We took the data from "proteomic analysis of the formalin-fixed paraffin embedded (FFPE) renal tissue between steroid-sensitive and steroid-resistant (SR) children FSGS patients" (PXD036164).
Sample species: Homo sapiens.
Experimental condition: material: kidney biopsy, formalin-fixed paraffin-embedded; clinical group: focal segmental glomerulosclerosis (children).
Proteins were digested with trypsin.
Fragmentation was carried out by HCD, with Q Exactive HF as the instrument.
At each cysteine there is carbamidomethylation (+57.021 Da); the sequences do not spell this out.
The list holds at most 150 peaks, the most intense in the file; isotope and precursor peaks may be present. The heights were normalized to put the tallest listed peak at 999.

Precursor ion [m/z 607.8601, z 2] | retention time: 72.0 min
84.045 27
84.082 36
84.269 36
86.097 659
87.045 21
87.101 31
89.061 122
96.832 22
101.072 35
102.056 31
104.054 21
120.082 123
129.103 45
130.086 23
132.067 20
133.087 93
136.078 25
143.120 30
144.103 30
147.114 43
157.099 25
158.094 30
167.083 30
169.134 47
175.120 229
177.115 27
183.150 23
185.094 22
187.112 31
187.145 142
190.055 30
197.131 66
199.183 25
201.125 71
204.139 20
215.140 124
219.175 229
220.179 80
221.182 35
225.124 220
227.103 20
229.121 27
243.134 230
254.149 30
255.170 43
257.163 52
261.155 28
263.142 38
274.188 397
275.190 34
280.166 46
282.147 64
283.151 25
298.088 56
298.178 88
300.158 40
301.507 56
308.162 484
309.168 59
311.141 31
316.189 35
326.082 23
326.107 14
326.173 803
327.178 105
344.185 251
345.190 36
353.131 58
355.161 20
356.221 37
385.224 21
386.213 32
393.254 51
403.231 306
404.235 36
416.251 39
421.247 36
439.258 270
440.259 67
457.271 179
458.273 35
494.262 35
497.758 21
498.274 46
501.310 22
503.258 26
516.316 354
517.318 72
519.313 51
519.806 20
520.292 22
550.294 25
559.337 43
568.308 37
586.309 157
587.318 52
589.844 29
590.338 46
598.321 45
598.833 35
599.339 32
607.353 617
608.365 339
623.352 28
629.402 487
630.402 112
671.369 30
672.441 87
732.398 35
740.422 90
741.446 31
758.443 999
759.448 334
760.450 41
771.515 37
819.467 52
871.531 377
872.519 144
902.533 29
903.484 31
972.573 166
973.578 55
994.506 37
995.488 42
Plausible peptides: {"(fo)-LTTLELLEVR": "90%"}
Chemical formula: C54H95N13O18
Calculated mass: 1213.6918 Da
Error: +11.4 ppm
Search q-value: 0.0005
Source protein: Spectrin beta chain, non-erythrocytic 1 (SPTBN1, Q01082)
Location: 2079-2088
Residues the ladder does not order: L1-T2
Fragment ions:
ion	m/z
Imm-E-H2O	84.045
Imm-L/I	86.097
Imm-L/I isotope	87.101
Imm-E	102.056
y1-NH3	158.094
y1	175.120
int. EV-CO	201.125
a2	215.140
b2-H2O	225.124
int. EV	229.121
b2	243.134
y2-NH3	257.163
y2	274.188
y2 isotope	275.190
a3	316.189
b3-H2O	326.173
b3-H2O isotope	327.178
b3	344.185
b3 isotope	345.190
int. LEL	356.221
y3-H2O	385.224
y3	403.231
y3 isotope	404.235
b4-H2O	439.258
b4-H2O isotope	440.259
b4	457.271
b4 isotope	458.273
y4	516.316
y4 isotope	517.318
b5-H2O	568.308
b5	586.309
b5 isotope	587.318
y5	629.402
y5 isotope	630.402
y6-H2O	740.422
y6	758.443
y6 isotope	759.448
y6 2nd isotope	760.450
y7	871.531
y8	972.573
y8 isotope	973.578